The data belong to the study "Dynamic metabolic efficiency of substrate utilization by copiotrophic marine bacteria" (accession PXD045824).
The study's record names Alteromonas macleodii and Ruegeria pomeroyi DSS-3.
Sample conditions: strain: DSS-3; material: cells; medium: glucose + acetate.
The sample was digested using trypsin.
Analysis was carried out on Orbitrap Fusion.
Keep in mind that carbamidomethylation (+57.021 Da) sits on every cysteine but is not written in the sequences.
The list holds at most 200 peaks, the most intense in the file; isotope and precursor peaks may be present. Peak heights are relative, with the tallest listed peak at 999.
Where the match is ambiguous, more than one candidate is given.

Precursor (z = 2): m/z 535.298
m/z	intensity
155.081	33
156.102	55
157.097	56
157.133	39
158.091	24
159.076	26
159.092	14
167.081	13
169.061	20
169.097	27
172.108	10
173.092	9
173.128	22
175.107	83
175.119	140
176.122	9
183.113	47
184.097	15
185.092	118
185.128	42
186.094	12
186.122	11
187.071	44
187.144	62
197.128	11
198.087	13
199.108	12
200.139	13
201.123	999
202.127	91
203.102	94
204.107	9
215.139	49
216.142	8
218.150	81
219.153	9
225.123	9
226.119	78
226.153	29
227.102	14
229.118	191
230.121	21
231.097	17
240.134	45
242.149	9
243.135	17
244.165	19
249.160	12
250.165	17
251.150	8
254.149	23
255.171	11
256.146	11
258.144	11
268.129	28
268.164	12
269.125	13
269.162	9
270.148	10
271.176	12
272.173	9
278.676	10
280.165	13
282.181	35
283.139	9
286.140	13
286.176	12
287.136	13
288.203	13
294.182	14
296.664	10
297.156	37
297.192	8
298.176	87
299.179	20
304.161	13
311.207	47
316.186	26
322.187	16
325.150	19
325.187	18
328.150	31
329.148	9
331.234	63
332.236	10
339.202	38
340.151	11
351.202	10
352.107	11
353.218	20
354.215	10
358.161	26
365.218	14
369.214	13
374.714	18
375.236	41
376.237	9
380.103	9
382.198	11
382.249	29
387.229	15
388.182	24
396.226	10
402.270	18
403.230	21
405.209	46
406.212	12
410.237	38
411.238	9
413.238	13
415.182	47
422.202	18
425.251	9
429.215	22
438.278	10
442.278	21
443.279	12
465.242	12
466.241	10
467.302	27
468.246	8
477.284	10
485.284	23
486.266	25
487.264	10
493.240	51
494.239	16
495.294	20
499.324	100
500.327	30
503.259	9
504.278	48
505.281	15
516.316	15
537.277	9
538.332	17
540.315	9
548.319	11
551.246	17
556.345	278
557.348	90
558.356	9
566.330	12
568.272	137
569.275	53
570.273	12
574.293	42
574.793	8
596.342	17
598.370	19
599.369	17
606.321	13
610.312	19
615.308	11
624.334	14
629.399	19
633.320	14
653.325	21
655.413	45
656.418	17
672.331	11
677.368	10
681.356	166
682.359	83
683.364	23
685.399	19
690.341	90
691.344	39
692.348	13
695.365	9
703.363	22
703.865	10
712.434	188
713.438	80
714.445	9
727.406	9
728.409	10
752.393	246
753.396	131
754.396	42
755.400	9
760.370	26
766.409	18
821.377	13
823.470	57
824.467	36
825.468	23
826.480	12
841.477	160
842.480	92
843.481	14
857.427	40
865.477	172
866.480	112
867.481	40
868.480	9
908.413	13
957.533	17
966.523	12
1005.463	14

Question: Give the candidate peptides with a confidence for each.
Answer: DIEGVGPALAK 99%

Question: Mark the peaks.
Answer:
ion	m/z
a2	201.12
y6	556.35
b2	229.12
y8	712.43
y9	841.48
y5	499.32
y9 isotope	842.48
a2 isotope	202.13
y6 isotope	557.35
y2	218.15
y8 isotope	713.44
int GPA	226.12
y3	331.23
y9-H2O	823.47
b4	415.18
y7	655.41
int GPAL	339.20
y9-H2O isotope	824.47
int PAL	282.18
y5 isotope	500.33
int EGV-H2O	268.13
b3	358.16
int VGP	254.15
y9-H2O 2nd isotope	825.47
b2 isotope	230.12
int PALA	353.22
y4	402.27
int VGPA	325.19
y7 isotope	656.42
y5(2+)	250.17
y9 2nd isotope	843.48
y2-H2O	200.14
int EGV	286.14
b3-H2O	340.15
y6(2+)	278.68
y3 isotope	332.24
y8 2nd isotope	714.45
y6 2nd isotope	558.36
y2 isotope	219.15
Apparently also in the isolation window: TTLALYTER, charge 2, m/z 534.29; its peaks: y1 175.12, b2 203.10, y2 304.16, b3 316.19, y3 405.21, y4 568.27, y5 681.36, y6 752.39, y7 865.48, y8 966.52